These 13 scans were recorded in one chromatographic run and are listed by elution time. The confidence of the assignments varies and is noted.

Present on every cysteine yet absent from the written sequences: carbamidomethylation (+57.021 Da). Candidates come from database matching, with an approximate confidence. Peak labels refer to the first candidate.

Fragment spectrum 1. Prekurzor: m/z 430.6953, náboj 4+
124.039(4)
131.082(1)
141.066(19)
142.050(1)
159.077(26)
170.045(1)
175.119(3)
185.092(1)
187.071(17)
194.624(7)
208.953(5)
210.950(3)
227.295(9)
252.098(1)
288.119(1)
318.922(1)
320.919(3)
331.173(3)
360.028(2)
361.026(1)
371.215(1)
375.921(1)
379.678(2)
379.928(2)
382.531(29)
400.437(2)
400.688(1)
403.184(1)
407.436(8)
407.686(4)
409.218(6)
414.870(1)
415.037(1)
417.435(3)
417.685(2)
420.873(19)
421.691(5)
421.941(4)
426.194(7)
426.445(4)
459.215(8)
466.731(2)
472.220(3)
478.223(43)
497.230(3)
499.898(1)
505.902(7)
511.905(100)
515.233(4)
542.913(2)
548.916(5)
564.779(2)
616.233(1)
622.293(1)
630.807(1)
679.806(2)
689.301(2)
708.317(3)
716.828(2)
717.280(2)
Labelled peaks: a2 = 159.08; y1 = 175.12; b2 = 187.07; y3++ = 194.62; b3 = 288.12; y6++ = 331.17; y3-NH3 = 371.22; y11+++ = 382.53; y8++ = 409.22; y12+++ = 420.87; precursor-H2O++++ = 426.19; precursor-NH3++++ = 426.45; y13+++ = 459.22; y9++ = 466.73; y14+++ = 478.22; y15+++ = 511.91; y11-NH3++ = 564.78; y12-NH3++ = 622.29; y12++ = 630.81; y13-NH3++ = 679.81; y14-NH3++ = 708.32; y14++ = 716.83
First choice: GETGDDGRDGVGSEGRR (prob. 99%)

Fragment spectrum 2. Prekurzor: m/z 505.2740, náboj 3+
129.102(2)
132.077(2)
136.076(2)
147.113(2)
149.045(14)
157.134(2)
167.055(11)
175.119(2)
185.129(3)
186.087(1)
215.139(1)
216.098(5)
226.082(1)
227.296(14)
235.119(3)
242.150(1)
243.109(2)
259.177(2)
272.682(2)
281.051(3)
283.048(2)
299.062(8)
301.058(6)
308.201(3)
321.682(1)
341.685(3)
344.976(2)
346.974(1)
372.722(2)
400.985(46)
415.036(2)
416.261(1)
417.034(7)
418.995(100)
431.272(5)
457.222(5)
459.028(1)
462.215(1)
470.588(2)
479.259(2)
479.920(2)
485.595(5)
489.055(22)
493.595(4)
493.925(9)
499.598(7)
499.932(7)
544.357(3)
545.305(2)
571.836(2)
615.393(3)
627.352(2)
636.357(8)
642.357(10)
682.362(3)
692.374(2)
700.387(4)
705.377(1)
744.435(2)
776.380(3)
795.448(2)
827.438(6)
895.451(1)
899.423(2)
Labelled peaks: y1-H2O = 129.10; y1 = 147.11; b2-NH3 = 226.08; b2 = 243.11; y4++ = 272.68; y5++ = 308.20; y6++ = 372.72; y3 = 431.27; precursor-NH3+++ = 499.60; precursor-NH3+++ 13C = 499.93; y4 = 544.36; y9++ = 571.84; y5 = 615.39; y10-H2O++ = 627.35; y10++ = 636.36; y11++ = 700.39; y6 = 744.44; b7 = 899.42
First choice: NQERLEEALQRK (prob. 90%)

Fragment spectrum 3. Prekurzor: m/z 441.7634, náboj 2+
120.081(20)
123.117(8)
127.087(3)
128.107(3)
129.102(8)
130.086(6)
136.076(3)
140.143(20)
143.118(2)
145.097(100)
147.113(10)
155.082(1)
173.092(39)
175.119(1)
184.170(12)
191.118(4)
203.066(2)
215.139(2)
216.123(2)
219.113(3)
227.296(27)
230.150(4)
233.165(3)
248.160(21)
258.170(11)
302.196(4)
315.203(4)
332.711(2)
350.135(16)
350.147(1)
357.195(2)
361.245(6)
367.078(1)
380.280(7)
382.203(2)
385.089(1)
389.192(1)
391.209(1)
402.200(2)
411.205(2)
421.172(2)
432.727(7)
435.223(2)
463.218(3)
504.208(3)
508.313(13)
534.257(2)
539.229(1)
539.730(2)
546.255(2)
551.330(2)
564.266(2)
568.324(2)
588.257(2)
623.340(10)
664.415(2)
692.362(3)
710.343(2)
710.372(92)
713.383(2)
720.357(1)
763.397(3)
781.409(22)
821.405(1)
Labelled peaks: F immonium = 120.08; y1-H2O = 129.10; y1-NH3 = 130.09; y1 = 147.11; a2 = 191.12; b2 = 219.11; y3 = 315.20; y6++ = 332.71; y5 = 551.33; b5 = 568.32; y6 = 664.42
First choice: AFLHVPAK (prob. 90%)
Probable co-eluting peptide: TASDFITK (2+), giving b2 = 173.09; y2 = 248.16; y3 = 361.25; y4 = 508.31; y5 = 623.34; y6 = 710.37; y7 = 781.41

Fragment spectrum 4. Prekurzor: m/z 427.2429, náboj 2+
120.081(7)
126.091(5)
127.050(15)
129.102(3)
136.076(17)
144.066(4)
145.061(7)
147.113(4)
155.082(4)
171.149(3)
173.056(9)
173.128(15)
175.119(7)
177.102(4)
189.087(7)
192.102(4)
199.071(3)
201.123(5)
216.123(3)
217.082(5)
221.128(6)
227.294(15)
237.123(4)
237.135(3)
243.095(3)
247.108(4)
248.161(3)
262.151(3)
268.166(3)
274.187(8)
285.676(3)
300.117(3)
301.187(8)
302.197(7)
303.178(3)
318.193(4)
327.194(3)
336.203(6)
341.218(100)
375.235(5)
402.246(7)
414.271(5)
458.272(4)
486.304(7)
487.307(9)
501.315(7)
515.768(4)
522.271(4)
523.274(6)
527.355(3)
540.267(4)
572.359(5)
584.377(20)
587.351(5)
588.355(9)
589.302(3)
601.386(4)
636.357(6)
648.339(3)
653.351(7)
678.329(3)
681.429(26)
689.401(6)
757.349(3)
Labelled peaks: y1-H2O = 129.10; a2 = 145.06; y1 = 147.11; b2 = 173.06; int PGL = 268.17; y3 = 301.19; y7++ = 341.22; y4 = 414.27; y5 = 527.36; y6 = 584.38; y7 = 681.43
First choice: GDPGLIGPK (prob. 99%)

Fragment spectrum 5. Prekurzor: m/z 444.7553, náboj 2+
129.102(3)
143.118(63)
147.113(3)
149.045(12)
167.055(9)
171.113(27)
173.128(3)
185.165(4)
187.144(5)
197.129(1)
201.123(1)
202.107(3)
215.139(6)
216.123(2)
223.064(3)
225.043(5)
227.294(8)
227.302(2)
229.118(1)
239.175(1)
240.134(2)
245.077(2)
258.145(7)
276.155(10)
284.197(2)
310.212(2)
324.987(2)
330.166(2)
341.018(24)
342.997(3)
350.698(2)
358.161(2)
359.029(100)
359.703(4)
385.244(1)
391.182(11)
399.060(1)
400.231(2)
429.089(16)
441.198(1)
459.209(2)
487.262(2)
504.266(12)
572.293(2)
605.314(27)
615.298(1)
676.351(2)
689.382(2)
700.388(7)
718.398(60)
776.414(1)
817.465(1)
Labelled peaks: y1-H2O = 129.10; a2 = 143.12; y1 = 147.11; b2 = 171.11; int LT-CO = 187.14; int LT-H2O = 197.13; int ID-CO = 201.12; int LT = 215.14; int ID = 229.12; int DE = 245.08; y2-H2O = 258.15; y2 = 276.16; b3 = 284.20; int TID = 330.17; y6-H2O++ = 350.70; int IDE = 358.16; y6++ = 359.70; b4 = 385.24; y3 = 391.18; y7-H2O++ = 400.23; int TIDE = 459.21; y4 = 504.27; y5 = 605.31; y6-H2O = 700.39; y6 = 718.40; y7 = 817.47
First choice: AVLTIDEK (prob. 99%)

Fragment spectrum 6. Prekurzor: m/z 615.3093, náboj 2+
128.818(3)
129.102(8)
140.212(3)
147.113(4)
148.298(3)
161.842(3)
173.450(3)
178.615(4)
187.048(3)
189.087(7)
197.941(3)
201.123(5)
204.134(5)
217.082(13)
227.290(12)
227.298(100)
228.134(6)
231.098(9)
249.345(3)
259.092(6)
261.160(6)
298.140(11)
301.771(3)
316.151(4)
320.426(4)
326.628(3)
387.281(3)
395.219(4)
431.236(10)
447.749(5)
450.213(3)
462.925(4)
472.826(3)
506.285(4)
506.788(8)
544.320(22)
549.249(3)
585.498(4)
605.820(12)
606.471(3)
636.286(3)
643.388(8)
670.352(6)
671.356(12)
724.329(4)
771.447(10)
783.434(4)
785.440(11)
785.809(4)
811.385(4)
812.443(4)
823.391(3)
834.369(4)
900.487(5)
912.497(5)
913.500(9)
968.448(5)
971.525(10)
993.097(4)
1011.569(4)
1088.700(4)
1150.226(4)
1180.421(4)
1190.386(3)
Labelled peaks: a2 = 231.10; b2 = 259.09; y4 = 431.24; y5 = 544.32; y6 = 643.39; y7 = 771.45; y8 = 900.49; y9 = 971.53
First choice: EEAEQVLGQAR (prob. 99%)

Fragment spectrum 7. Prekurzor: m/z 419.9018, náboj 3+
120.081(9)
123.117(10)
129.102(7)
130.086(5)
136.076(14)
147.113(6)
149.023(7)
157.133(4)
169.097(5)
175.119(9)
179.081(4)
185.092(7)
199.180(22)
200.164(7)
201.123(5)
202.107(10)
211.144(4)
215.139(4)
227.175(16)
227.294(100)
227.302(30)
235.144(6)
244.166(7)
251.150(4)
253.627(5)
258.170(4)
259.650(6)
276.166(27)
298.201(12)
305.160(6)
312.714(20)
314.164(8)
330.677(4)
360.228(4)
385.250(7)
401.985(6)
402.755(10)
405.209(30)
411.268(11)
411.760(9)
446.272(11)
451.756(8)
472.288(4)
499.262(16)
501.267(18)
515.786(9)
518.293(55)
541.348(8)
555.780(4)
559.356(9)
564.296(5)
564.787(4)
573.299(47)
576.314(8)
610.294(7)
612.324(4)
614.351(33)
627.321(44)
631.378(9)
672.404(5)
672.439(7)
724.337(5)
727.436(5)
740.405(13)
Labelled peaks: y1 = 175.12; y4++ = 259.65; y2 = 276.17; b5-H2O++ = 305.16; b5++ = 314.16; y3 = 405.21; b4 = 499.26; y4-NH3 = 501.27; y4 = 518.29; b5-NH3 = 610.29; y5-NH3 = 614.35; b5 = 627.32; y5 = 631.38; b6 = 740.41
First choice: QRVDQILETR (prob. 99%)

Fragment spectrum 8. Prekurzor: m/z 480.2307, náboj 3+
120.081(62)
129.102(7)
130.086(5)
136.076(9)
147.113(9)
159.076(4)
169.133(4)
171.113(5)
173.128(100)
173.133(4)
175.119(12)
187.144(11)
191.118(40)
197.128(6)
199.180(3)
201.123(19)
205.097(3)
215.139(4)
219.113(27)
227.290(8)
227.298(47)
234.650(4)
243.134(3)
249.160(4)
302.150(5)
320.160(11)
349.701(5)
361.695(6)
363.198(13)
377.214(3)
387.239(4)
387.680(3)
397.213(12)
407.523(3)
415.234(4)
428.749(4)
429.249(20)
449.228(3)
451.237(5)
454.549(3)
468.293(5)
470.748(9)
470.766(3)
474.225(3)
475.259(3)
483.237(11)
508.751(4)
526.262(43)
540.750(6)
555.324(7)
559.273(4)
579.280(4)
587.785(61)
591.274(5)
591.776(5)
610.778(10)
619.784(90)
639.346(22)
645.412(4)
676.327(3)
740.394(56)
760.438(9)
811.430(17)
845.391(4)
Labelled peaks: a2 = 173.13; y1 = 175.12; b2 = 201.12; y7-CH4SO++ = 451.24; y7++ = 483.24; y8-CH4SO++ = 508.75; y8++ = 540.75; y9-CH4SO++ = 559.27; y10-CH4SO++ = 587.79; y9++ = 591.27; y9++ 13C = 591.78; y10-H2O++ = 610.78; y10++ = 619.78; y11++ = 676.33
First choice: SLGTDLM(ox)NEMRR (prob. 75%); SLGTDLMNEM(ox)RR (prob. 20%)
The doubt is over which residue is modified.
Probable co-eluting peptide: FATLYSTR (2+), giving b2 = 219.11; b3 = 320.16; y3 = 363.20; y4 = 526.26; y5 = 639.35; y6 = 740.39; y7 = 811.43

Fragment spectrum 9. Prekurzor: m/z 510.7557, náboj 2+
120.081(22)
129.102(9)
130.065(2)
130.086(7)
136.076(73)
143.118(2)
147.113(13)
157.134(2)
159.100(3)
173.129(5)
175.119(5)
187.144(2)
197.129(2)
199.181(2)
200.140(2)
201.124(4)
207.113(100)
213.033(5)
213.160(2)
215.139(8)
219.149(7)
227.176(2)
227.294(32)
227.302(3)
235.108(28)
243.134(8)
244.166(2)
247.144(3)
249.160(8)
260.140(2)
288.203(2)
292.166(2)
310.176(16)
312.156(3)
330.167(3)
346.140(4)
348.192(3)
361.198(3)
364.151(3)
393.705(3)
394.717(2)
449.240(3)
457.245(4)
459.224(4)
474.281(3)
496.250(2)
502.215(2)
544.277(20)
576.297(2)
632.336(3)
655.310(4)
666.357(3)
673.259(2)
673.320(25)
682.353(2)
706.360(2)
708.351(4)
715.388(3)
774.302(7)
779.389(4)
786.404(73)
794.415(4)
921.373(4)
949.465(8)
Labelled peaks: F immonium = 120.08; y1-H2O = 129.10; y1-NH3 = 130.09; Y immonium = 136.08; y1 = 147.11; a2 = 207.11; int LE-CO = 215.14; b2 = 235.11; int LE = 243.13; y2-H2O = 292.17; y2 = 310.18; int LES-H2O = 312.16; int LES = 330.17; int ESF-H2O = 346.14; b3 = 348.19; int ESF = 364.15; y6++ = 393.71; y3 = 457.25; b4-H2O = 459.22; y4 = 544.28; y5-H2O = 655.31; y5 = 673.32; y6 = 786.40; y7 = 949.47
First choice: AYLESFYK (prob. 99%)

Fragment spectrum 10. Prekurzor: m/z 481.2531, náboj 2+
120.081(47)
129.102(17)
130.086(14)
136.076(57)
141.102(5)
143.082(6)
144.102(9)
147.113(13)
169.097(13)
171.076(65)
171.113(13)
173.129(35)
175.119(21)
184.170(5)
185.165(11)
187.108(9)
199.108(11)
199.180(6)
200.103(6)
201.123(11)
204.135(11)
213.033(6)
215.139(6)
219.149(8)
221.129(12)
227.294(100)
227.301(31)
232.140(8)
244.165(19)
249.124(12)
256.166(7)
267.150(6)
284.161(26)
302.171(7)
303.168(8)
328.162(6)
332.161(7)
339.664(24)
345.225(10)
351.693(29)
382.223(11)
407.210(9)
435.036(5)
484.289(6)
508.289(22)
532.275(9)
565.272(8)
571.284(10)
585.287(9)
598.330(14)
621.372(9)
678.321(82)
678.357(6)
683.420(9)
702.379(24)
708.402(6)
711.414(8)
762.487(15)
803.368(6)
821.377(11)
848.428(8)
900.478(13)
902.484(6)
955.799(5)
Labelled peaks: -
First choice: unknown

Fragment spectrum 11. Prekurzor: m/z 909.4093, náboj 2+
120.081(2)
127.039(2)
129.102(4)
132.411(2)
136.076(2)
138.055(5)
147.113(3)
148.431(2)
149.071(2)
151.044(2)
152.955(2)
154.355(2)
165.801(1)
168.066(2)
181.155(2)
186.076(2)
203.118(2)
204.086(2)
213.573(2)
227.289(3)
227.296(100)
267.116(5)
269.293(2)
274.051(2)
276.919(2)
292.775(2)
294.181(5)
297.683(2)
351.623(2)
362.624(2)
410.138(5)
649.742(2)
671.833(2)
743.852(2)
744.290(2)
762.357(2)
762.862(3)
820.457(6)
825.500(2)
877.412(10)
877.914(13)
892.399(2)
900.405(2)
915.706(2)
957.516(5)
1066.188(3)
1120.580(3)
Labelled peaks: F immonium = 120.08; y1-H2O = 129.10; Y immonium = 136.08; y1 = 147.11; a2 = 267.12; y2 = 294.18; b3 = 410.14; b11++ = 649.74; y13++ = 762.36; y13++ 13C = 762.86; y7 = 820.46; precursor-CH4SO++ = 877.41; precursor-CH4SO++ 13C = 877.91; precursor-H2O++ = 900.41; y8 = 957.52; y9 = 1120.58
First choice: M(ox)FDSSNYHGQDLLFK (prob. 99%)

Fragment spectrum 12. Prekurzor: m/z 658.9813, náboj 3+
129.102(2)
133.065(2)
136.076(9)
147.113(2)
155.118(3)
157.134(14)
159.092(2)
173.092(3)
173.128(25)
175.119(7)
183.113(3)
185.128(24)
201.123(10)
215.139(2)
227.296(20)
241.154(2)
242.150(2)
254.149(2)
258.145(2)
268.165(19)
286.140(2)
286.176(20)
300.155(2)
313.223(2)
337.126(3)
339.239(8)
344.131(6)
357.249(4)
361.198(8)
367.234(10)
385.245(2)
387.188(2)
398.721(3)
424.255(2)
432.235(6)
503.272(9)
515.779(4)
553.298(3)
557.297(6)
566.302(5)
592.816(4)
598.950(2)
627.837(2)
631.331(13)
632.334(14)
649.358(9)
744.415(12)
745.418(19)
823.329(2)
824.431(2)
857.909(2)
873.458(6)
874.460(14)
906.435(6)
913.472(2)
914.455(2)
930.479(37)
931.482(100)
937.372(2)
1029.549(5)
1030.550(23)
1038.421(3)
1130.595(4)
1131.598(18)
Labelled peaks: y1-H2O = 129.10; y1 = 147.11; W immonium = 159.09; a2 = 201.12; y2-H2O = 258.15; y4 = 503.27; y5 = 631.33; y6 = 744.42; y7 = 873.46
First choice: DILDWEESNELQNLEK (prob. 90%)

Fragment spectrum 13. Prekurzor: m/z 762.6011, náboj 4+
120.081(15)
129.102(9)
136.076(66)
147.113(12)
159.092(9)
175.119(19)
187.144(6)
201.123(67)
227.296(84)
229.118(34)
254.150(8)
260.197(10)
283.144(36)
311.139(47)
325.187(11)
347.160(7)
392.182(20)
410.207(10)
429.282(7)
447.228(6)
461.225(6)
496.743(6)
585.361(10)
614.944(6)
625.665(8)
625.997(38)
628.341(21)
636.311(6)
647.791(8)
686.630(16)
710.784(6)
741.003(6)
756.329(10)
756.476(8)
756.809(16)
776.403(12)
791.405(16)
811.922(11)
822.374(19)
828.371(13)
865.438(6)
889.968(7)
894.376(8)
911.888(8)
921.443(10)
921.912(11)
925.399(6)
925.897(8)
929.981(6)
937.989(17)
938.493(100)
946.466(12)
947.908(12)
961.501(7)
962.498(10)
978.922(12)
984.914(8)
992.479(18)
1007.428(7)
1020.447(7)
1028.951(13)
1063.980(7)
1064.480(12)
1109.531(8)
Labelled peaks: y1-H2O = 129.10; Y immonium = 136.08; y1 = 147.11; W immonium = 159.09; y4 = 429.28; b9++ = 461.23; b10++ = 496.74; b6 = 636.31; b8 = 822.37; y14++ = 828.37; b9 = 921.44; y8 = 946.47; y16++ = 978.92; b10 = 992.48; y18++ = 1063.98; y18++ 13C = 1064.48; y9 = 1109.53
First choice: DGIHNVEGVAVDWM(ox)GDNLYWTDDGPKK (prob. 90%)

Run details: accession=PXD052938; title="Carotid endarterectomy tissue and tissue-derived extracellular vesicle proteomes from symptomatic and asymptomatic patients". The specimen is from Homo sapiens. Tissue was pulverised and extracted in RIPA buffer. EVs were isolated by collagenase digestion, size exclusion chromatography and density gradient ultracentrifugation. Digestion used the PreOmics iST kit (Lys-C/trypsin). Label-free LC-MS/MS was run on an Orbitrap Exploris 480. Proteins were cut into peptides with trypsin. Fragmentation: HCD; instrument: Orbitrap Exploris 480.